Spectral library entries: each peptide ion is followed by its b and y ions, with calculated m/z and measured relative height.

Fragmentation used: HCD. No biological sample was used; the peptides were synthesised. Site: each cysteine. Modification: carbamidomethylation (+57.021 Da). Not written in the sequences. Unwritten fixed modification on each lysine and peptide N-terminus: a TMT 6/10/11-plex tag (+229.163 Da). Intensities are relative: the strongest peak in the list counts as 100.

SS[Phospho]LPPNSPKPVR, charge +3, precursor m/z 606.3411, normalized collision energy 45
(175.119,100)[y1]  (317.202,39)[b1]  (371.240,29)[y3]  (413.279,15)[y5++]  (456.795,12)[y6++]  (484.201,6)[b2]  (513.817,5)[y7++]  (562.343,45)[y8++]
(597.285,7)[b3]  (610.869,70)[y9++]  (667.411,3)[y10++]  (825.551,16)[y5]  (912.583,6)[y6]  (1026.626,9)[y7]  (1123.678,29)[y8]  (1220.731,21)[y9]

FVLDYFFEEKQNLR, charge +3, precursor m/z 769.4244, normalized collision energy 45
(175.119,38)[y1]  (288.203,11)[y2]  (377.239,67)[b1]  (402.246,6)[y3]  (444.285,5)[y5++]  (476.307,44)[b2]  (508.806,4)[y6++]  (530.305,5)[y4]
(589.391,17)[b3]  (704.418,100)[b4]  (801.927,3)[y10++]  (867.481,25)[b5]  (887.562,6)[y5]  (965.517,2)[y13++]  (1014.550,11)[b6]  (1016.605,8)[y6]
(1145.648,5)[y7]  (1161.618,5)[b7]  (1290.661,3)[b8]  (1292.716,8)[y8]  (1439.784,4)[y9]  (1602.848,4)[y10]

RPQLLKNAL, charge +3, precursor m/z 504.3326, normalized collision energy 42
(132.102,38)[y1]  (193.639,29)[b1++]  (203.139,28)[y2]  (242.166,19)[b2++]  (306.195,38)[b3++]  (317.182,5)[y3]  (362.737,28)[b4++]  (386.271,95)[b1]
(419.279,33)[b5++]  (483.324,100)[b2]  (563.363,14)[y8++]  (611.383,29)[b3]  (654.929,17)[b7++]  (674.440,76)[y4]  (724.467,19)[b4]  (787.524,38)[y5]
(837.551,41)[b5]  (900.608,14)[y6]  (1125.719,19)[y8]

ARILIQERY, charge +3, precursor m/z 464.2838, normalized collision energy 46
(182.081,20)[y1]  (229.158,100)[b2++]  (285.700,17)[b3++]  (301.207,66)[b1]  (338.182,37)[y2]  (342.242,60)[b4++]  (398.784,26)[b5++]  (457.308,17)[b2]
(462.813,26)[b6++]  (467.225,17)[y3]  (527.335,14)[b7++]  (570.393,6)[b3]  (595.283,49)[y4]  (683.477,20)[b4]  (708.367,37)[y5]  (796.561,9)[b5]
(821.452,23)[y6]  (924.619,3)[b6]  (934.536,11)[y7]

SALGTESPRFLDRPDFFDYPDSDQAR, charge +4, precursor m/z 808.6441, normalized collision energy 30
(175.119,10)[y1]  (374.215,29)[y3]  (394.680,10)[y7++]  (553.972,10)[b13+++]  (576.274,29)[y5]  (624.665,71)[b15+++]  (752.404,19)[b12++]  (761.053,100)[b18+++]
(788.353,10)[y7]  (788.435,14)[b6]  (815.380,33)[y20+++]  (864.884,10)[y14++]  (886.101,38)[b21+++]  (951.417,48)[y8]  (953.454,33)[b23+++]  (1360.580,14)[y11]

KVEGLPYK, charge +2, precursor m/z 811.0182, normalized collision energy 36
(376.276,48)[y1]  (493.326,8)[b5++]  (539.339,3)[y2]  (541.852,3)[b6++]  (587.428,39)[b1]  (623.384,3)[b7++]  (636.392,100)[y3]  (686.497,14)[b2]
(749.476,7)[y4]  (806.497,28)[y5]  (815.539,27)[b3]  (872.561,23)[b4]  (935.540,17)[y6]  (985.645,70)[b5]  (1034.608,27)[y7]  (1245.761,11)[b7]

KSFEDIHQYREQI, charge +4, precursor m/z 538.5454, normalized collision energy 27
(132.102,1)[y1]  (439.252,4)[b7+++]  (481.938,6)[b8+++]  (487.246,11)[y7++]  (533.303,100)[b5++]  (543.788,43)[y8++]  (545.304,2)[y4]  (589.845,16)[b6++]
(658.374,3)[b7++]  (674.027,3)[b12+++]  (708.367,5)[y5]  (836.426,11)[y6]

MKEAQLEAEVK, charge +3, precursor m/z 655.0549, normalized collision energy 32
(359.738,4)[b2++]  (361.211,6)[b1]  (376.276,40)[y1]  (424.259,31)[b3++]  (459.279,3)[y6++]  (459.778,26)[b4++]  (475.344,38)[y2]  (523.308,10)[y7++]
(523.807,100)[b5++]  (580.349,50)[b6++]  (604.387,27)[y3]  (644.870,89)[b7++]  (675.424,52)[y4]  (680.389,39)[b8++]  (718.469,2)[b2]  (744.910,53)[b9++]
(794.444,13)[b10++]  (801.977,9)[y10++]  (804.466,37)[y5]  (847.511,4)[b3]  (917.551,24)[y6]  (918.548,13)[b4]  (1045.609,7)[y7]  (1046.607,11)[b5]
(1116.646,9)[y8]  (1159.691,3)[b6]  (1245.689,3)[y9]  (1288.734,5)[b7]  (1359.771,2)[b8]  (1488.813,4)[b9]  (1587.882,2)[b10]

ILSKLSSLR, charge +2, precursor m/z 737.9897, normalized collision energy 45
(175.119,100)[y1]  (288.203,16)[y2]  (343.254,69)[b1]  (375.235,8)[y3]  (450.818,10)[b4++]  (456.338,37)[b2]  (462.267,13)[y4]  (507.360,7)[b5++]
(510.324,1)[y7++]  (543.370,20)[b3]  (550.876,10)[b6++]  (566.866,2)[y8++]  (575.351,9)[y5]  (594.392,6)[b7++]  (650.934,2)[b8++]  (932.609,5)[y6]
(1013.712,5)[b5]  (1019.641,13)[y7]  (1100.744,3)[b6]  (1132.725,24)[y8]

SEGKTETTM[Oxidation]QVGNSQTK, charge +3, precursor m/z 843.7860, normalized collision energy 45
(317.202,40)[b1]  (376.276,100)[y1]  (430.766,8)[b4++]  (446.245,42)[b2]  (477.323,81)[y2]  (481.290,13)[b5++]  (503.266,7)[b3]  (545.811,48)[b6++]
(596.335,30)[b7++]  (605.382,27)[y3]  (646.859,59)[b8++]  (692.414,35)[y4]  (806.457,21)[y5]  (860.524,15)[b4]  (863.478,56)[y6]  (961.572,10)[b5]
(962.547,29)[y7]  (1090.615,26)[b6]  (1191.662,12)[b7]

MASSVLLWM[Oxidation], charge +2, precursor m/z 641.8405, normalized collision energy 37
(166.053,39)[y1]  (352.133,22)[y2]  (361.211,6)[b1]  (432.248,6)[b2]  (465.217,2)[y3]  (519.280,8)[b3]  (606.312,38)[b4]  (705.380,83)[b5]
(818.464,100)[b6]  (931.548,32)[b7]  (1117.628,1)[b8]